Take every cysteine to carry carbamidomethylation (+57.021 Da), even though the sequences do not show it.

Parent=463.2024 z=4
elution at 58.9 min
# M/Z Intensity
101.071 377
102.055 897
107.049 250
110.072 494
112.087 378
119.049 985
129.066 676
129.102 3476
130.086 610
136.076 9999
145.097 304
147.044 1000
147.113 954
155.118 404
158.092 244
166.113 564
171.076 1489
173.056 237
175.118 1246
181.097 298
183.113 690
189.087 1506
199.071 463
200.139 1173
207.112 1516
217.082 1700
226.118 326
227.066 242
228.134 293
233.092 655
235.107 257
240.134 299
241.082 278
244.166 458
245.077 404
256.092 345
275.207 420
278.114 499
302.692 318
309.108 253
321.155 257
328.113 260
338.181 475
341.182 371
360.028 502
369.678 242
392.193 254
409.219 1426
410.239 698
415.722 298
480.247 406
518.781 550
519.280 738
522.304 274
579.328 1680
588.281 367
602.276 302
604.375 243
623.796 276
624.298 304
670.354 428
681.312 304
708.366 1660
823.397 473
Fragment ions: Imm-E = 102.055 | y1-H2O = 129.102 | y1-NH3 = 130.086 | Imm-Y = 136.076 | y1 = 147.113 | y2 = 275.207 | b2 = 278.114 | y5 2+ = 302.692 | y7-H2O 2+ = 415.722 | y8-H2O 2+ = 480.247 | y10-H3PO4 2+ = 588.281 | y5 = 604.375 | y11-H3PO4 2+ = 623.796 | y11-H3PO4 2+ iso1 = 624.298 | y12-H3PO4 2+ = 681.312
Proposed sequence: YNLDAS(+79.97)EEEDSNKKK (confidence 0.75); YNLDASEEEDS(+79.97)NKKK (confidence 0.20)
From protein: Zinc finger Ran-binding domain-containing protein 2 (ZRANB2, O95218); Location: 183-197; Taxon: Homo sapiens

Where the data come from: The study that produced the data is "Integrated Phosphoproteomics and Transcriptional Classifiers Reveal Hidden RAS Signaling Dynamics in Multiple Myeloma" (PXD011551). Organism: Homo sapiens. Cells lysed in guanidine HCl, trypsin digested, desalted on C18, phosphopeptides enriched by Fe3+-IMAC; nanoLC 3.5 h gradient on C18, Q Exactive Plus, data-dependent HCD, label-free. The digestion used trypsin. Spectra were recorded on Q Exactive Plus using HCD fragmentation.